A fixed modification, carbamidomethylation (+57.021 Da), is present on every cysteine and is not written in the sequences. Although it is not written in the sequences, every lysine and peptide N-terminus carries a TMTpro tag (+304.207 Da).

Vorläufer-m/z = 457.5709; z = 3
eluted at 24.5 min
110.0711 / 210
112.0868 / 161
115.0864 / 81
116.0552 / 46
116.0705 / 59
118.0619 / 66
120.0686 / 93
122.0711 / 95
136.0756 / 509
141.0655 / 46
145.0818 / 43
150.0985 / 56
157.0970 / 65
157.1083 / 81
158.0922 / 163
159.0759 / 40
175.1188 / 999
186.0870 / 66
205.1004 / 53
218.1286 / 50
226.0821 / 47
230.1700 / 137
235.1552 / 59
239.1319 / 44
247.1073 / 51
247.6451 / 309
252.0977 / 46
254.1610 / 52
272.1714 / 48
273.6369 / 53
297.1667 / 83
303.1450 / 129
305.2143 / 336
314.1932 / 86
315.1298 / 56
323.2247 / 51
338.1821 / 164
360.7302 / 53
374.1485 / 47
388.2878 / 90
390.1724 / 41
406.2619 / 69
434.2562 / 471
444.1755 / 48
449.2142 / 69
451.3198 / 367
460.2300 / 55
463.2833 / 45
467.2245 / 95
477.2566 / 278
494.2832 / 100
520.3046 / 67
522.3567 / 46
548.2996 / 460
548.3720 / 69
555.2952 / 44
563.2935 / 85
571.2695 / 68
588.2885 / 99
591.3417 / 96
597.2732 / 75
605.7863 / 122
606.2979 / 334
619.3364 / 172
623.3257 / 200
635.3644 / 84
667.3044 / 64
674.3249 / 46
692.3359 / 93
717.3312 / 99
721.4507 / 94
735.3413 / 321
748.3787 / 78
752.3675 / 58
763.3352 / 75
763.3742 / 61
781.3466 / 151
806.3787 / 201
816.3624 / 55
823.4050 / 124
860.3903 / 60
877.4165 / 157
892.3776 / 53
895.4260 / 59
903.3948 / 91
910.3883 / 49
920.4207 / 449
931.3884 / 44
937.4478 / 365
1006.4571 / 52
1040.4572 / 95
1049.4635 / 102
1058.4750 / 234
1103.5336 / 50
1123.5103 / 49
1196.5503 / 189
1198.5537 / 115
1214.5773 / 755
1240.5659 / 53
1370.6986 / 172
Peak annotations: 175.1188 -> y1 +R, 494.2832 -> y3 +YR, 247.6451 -> y3++, 623.3257 -> y4 +E, 752.3675 -> y5 +E, 823.4050 -> y6 +A, 937.4478 -> y7 +N, 434.2562 -> b1 +E, 548.2996 -> b2 +N, 619.3364 -> b3 +A, 748.3787 -> b4 +E, 877.4165 -> b5 +E, 157.1083 -> y1-H2O, 158.0922 -> y1-NH3, 314.1932 -> y2-NH3, 477.2566 -> y3-NH3, 239.1319 -> y3-NH3++, 606.2979 -> y4-NH3, 735.3413 -> y5-NH3, 806.3787 -> y6-NH3, 920.4207 -> y7-NH3, 860.3903 -> b5-NH3, 406.2619 -> a1, 520.3046 -> a2, 591.3417 -> a3, 1370.6986 -> prec, 186.0870 -> internal-NA, 315.1298 -> internal-NAE, 444.1755 -> internal-NAEE, 449.2142 -> internal-EYR, 112.0868 -> imm. R-NH3, 136.0756 -> imm. Y, 305.2143 -> intact tag
Hits: {"ENAEEYRR": 0.99}
Calculated mass: 1369.6911 Da
Backbone bonds with an ion: 6 of 7
Protein's organism: Mus musculus

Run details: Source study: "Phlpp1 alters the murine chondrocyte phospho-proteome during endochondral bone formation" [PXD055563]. The sample originates from Mus musculus. The sample: material: chondrocytes; extract: total protein (unenriched); fraction: 07. Enzymatic digestion was performed using trypsin. The peptides were measured on Orbitrap Fusion Lumos.